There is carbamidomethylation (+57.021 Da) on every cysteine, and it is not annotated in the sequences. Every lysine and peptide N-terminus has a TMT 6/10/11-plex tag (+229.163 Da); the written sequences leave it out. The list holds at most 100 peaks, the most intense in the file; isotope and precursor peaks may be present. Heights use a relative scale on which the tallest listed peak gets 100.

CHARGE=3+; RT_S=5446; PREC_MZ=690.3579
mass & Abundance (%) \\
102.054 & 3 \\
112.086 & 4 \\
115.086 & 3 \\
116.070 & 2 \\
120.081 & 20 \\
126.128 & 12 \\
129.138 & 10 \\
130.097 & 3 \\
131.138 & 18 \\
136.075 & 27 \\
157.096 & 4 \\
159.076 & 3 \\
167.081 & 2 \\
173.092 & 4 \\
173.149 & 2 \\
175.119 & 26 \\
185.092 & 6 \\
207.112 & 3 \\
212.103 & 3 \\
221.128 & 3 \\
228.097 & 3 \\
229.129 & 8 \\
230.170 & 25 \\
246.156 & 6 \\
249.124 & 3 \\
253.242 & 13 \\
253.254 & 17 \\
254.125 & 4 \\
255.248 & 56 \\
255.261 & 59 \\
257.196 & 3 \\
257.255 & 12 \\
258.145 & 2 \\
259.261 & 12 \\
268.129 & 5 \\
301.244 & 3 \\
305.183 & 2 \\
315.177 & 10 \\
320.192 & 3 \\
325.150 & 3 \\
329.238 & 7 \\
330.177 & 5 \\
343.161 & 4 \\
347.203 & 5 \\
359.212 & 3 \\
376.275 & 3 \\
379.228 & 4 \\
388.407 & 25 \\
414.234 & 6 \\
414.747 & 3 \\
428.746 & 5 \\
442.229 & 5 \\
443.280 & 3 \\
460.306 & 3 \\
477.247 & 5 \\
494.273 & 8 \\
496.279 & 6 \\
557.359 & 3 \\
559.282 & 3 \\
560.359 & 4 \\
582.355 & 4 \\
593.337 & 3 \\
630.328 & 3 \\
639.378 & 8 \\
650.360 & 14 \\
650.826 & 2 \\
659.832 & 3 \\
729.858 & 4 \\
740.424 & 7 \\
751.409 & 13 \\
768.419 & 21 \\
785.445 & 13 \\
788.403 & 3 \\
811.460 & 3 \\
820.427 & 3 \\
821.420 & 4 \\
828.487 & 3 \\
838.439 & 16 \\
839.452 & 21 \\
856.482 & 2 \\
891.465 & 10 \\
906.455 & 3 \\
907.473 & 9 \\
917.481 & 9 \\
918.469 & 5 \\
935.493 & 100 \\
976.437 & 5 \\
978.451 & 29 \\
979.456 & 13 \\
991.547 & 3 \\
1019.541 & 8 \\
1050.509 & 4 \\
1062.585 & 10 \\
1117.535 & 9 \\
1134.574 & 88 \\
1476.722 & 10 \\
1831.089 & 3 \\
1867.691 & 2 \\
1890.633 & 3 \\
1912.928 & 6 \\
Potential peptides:
1. VNRGEAYDPSTGVFTAR [99%]
Modifications: only the fixed ones
Monoisotopic mass: 2068.0541 Da
Precursor mass error: -1.1 ppm
Matched intensity: 61%
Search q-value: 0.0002
Measured neutral mass: 2068.052 Da
Fragment assignments:
- 102.054: imm(E)
- 112.086: imm(R-17)
- 120.081: imm(F)
- 126.128: reporter
- 129.138: reporter
- 131.138: reporter
- 136.075: imm(Y)
- 157.096: GV internal
- 159.076: TG internal
- 167.081: PS-18 internal
- 173.092: TA internal
- 175.119: y(1)
- 185.092: PS internal
- 221.128: FT-28 internal
- 229.129: y(2)-17
- 230.170: cleaved tag
- 246.156: y(2)
- 249.124: FT internal
- 258.145: TGV internal
- 301.244: a(1)
- 320.192: b(4)-17(2+)
- 329.238: b(1)
- 330.177: y(3)-17
- 343.161: PSTG internal
- 347.203: y(3)
- 428.746: b(6)(2+)
- 442.229: PSTGV internal
- 443.280: b(2)
- 477.247: y(4)-17
- 494.273: y(4)
- 559.282: b(8)-17(2+)
- 582.355: b(3)-17
- 593.337: y(5)
- 639.378: b(4)-17
- 650.360: y(6)
- 650.826: b(10)-18(2+)
- 659.832: b(10)(2+)
- 729.858: b(12)-18(2+)
- 751.409: y(7)
- 768.419: b(5)-17
- 785.445: b(5)
- 788.403: b(13)(2+)
- 820.427: y(8)-18
- 821.420: y(8)-17
- 828.487: a(6)
- 838.439: y(8)
- 839.452: b(6)-17
- 856.482: b(6)
- 917.481: y(9)-18
- 918.469: y(9)-17
- 935.493: y(9)
- 991.547: a(7)
- 1019.541: b(7)
- 1134.574: b(8)
- 1476.722: b(12)

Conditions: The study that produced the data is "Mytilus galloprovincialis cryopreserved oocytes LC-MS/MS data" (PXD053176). Taxon: Mytilus galloprovincialis. Peptides were generated by digestion with trypsin. The spectra were recorded on LTQ Orbitrap Elite.